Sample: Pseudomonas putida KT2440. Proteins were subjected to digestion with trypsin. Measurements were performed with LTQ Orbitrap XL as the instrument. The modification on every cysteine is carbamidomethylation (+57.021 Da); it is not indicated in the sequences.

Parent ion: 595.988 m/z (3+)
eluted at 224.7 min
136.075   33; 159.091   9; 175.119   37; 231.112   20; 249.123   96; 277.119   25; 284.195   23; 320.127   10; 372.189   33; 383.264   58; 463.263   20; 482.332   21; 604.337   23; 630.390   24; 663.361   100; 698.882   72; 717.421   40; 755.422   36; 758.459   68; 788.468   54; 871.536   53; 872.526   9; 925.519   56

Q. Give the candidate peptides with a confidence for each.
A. EFLASEALHALGIATSR - 99%

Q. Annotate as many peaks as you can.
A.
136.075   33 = ?; 159.091   9 = ?; 175.119   37 = y1; 231.112   20 = ?; 249.123   96 = a2; 277.119   25 = b2; 284.195   23 = internal LGI; 320.127   10 = ?; 372.189   33 = b3-H2O; 383.264   58 = ?; 463.263   20 = y9²⁺; 482.332   21 = ?; 604.337   23 = y6; 630.390   24 = ?; 663.361   100 = y13²⁺; 698.882   72 = y14²⁺; 717.421   40 = y7; 755.422   36 = y15²⁺; 758.459   68 = ?; 788.468   54 = y8; 871.536   53 = ?; 872.526   9 = ?; 925.519   56 = y9